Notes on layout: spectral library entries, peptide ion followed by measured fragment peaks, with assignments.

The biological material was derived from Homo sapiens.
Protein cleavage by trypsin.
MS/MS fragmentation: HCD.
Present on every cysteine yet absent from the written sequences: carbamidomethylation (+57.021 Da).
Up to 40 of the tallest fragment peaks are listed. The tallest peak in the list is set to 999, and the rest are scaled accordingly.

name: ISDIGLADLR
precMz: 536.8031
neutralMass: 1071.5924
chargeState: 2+
data:
  110.07: 168
  120.08: 429
  129.10: 362
  136.08: 339
  173.13: 308  # a2
  175.12: 288  # y1
  201.12: 403  # b2
  227.18: 62
  229.12: 50  # int. DI
  268.17: 183
  288.20: 820  # y2
  298.14: 257  # b3-H2O
  316.15: 374  # b3
  322.19: 29
  355.16: 26
  357.18: 30  # int. GLAD
  373.17: 47  # int. SDIG
  386.21: 27  # y3-NH3
  401.24: 66
  403.23: 54  # y3
  416.30: 28
  432.26: 82
  474.27: 126  # y4
  486.26: 27  # b5
  561.30: 150
  587.35: 124  # y5
  627.35: 36  # y6-NH3
  634.40: 33
  644.37: 999  # y6
  674.38: 344
  701.37: 41
  757.46: 439  # y7
  787.47: 225
  806.45: 41
  872.48: 546  # y8
  900.55: 96
  909.41: 47
  941.51: 62  # y9-H2O
  959.52: 758  # y9
  969.50: 27
Reliability: confident, 99%

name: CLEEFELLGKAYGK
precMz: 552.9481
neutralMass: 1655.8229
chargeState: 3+
data:
  120.08: 449  # imm F
  129.10: 307  # y1-H2O
  133.04: 277  # a1
  136.08: 117  # imm Y
  155.12: 112
  186.12: 119  # y2-H2O
  204.13: 212  # y2
  229.10: 218
  246.13: 999  # a2
  259.09: 161  # int. EE
  274.12: 163  # b2
  277.12: 211  # int. EF
  312.18: 44  # y6^2
  367.20: 148  # y3
  368.72: 79  # y7^2
  370.24: 38  # int. LGKA
  388.15: 135  # int. EEF-H2O
  390.20: 72  # int. FEL
  403.16: 127  # b3
  406.16: 85  # int. EEF
  420.22: 66  # y4-H2O
  425.26: 53  # y8^2
  438.23: 186  # y4
  517.19: 69
  532.21: 99  # b4
  533.31: 57
  535.20: 56  # int. EEFE
  563.32: 66  # y10^2
  566.33: 63  # y5
  623.35: 552  # y6
  683.35: 60  # y12-H2O^2
  692.36: 71  # y12^2
  692.86: 76  # y12^2+i
  718.42: 32
  736.43: 408  # y7
  790.31: 52  # b6-H2O
  808.32: 65  # b6
  849.52: 237  # y8
  978.56: 105  # y9
  1125.63: 71  # y10
Reliability: confident, 99%

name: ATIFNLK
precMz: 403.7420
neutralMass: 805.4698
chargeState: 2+
data:
  120.08: 258  # imm F
  129.10: 231  # y1-H2O
  145.10: 571  # a2
  147.11: 180  # y1
  173.09: 315  # b2
  187.14: 357  # int. TI-CO
  200.14: 88
  215.14: 81  # int. TI
  233.16: 78
  260.20: 222  # y2
  261.16: 119  # y4^2
  262.12: 280  # int. FN
  354.69: 85
  357.21: 101  # y3-NH3
  374.24: 270  # y3
  375.20: 355  # int. IFN
  377.22: 40
  386.22: 41
  460.25: 23
  460.29: 28
  476.25: 25  # int. TIFN
  483.27: 26
  488.29: 34  # int. IFNL
  504.28: 76  # y4-NH3
  521.31: 999  # y4
  531.29: 32
  581.28: 47
  616.38: 64
  617.37: 27
  634.39: 629  # y5
  693.33: 14
  694.36: 37
  709.35: 13
  717.43: 24  # y6-H2O
  735.44: 149  # y6
  745.42: 62
  753.44: 24
Reliability: confident, 99%

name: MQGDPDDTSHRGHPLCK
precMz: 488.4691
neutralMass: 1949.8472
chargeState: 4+
data:
  110.07: 387  # imm H
  129.10: 999  # y1-H2O
  130.09: 176  # y1-NH3
  147.11: 247  # y1
  149.07: 171
  175.12: 268
  201.12: 77
  213.09: 87
  215.14: 76
  243.08: 74  # b2-NH3
  260.11: 82  # b2
  272.17: 105
  307.14: 160  # y2
  328.11: 46  # int. DPD
  375.21: 55
  379.20: 54
  387.19: 62
  398.20: 47  # y10^3
  410.97: 219
  468.49: 861
  468.74: 775
  482.91: 189
  507.24: 482  # y13^3
  517.28: 203  # y4
  545.79: 150
  546.29: 280
  596.80: 92  # y10^2
  611.30: 209
  638.85: 111
  654.32: 189  # y11^2
  661.28: 141
  703.34: 72
  711.83: 225  # y12^2
  733.36: 54
  760.36: 252  # y13^2
  862.43: 51
  863.42: 27
  906.38: 41
  948.50: 33
  1003.44: 93
Reliability: confident, 99%

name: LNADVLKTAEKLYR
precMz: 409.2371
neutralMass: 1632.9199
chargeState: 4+
data:
  120.08: 75
  129.10: 160
  143.12: 40
  158.09: 68  # y1-NH3
  175.12: 131  # y1
  187.14: 978
  201.12: 24
  215.10: 16
  215.14: 246
  242.19: 18
  288.20: 24
  296.20: 17
  302.08: 15
  316.15: 14
  338.18: 29  # y2
  359.24: 21
  375.10: 16
  375.23: 161
  440.75: 36  # y7^2
  451.27: 43  # y3
  472.32: 22
  476.28: 23
  490.26: 266
  504.80: 47  # y8^2
  561.34: 48  # y9^2
  579.36: 23  # y4
  586.32: 21
  603.35: 999
  610.87: 28  # y10^2
  664.34: 30
  668.39: 46  # y11^2
  703.90: 19  # y12^2
  708.40: 24  # y5
  716.43: 68
  779.44: 31  # y6
  880.49: 82  # y7
  1008.58: 21  # y8
Reliability: confident, 99%